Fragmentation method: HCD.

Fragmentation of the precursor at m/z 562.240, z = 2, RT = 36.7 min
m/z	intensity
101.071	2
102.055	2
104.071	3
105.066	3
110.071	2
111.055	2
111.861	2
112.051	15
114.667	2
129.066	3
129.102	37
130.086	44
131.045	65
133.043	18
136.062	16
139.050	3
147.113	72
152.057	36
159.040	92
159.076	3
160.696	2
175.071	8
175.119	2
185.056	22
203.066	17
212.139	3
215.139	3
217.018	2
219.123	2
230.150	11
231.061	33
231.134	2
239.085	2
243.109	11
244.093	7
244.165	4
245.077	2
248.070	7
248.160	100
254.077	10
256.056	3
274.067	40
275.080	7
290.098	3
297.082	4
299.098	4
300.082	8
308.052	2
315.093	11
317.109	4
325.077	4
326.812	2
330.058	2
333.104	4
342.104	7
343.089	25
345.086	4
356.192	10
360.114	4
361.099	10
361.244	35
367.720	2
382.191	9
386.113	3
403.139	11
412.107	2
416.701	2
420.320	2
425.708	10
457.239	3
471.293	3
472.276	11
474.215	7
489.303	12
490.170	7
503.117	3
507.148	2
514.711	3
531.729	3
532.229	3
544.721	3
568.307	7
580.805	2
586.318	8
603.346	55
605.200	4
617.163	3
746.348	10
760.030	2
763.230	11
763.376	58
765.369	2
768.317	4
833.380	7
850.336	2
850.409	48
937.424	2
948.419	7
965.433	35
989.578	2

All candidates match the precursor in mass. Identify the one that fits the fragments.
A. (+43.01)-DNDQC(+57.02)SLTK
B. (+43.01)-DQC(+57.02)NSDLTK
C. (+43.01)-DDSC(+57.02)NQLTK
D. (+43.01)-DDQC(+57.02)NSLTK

(+43.01)-DDSC(+57.02)NQLTK, choice C.

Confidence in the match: very strong
Marked peaks:
101.07	imm(Q)
129.10	y1-H2O
130.09	y1-NH3
131.05	a1
133.04	imm(C(cam))
147.11	y1
159.04	b1
175.07	internal DS-CO
185.06	internal DS-H2O
203.07	internal DS
215.14	internal LT
230.15	y2-H2O
231.13	y2-NH3
243.11	internal NQ
248.07	internal SC(+57.02)
248.16	y2
256.06	b2-H2O
274.07	b2
275.08	internal C(+57.02)N
333.10	a3
343.09	b3-H2O
356.19	internal NQL
361.10	b3
361.24	y3
382.19	y6++
403.14	internal C(+57.02)NQ
416.70	y7-H2O++
425.71	y7++
457.24	internal NQLT
471.29	y4-H2O
472.28	y4-NH3
474.22	y8-H2O++
489.30	y4
490.17	internal SC(+57.02)NQ
503.12	b4-H2O
586.32	y5-NH3
603.35	y5
617.16	b5-H2O
746.35	y6-NH3
763.23	b6
763.38	y6
833.38	y7-NH3
850.41	y7
965.43	y8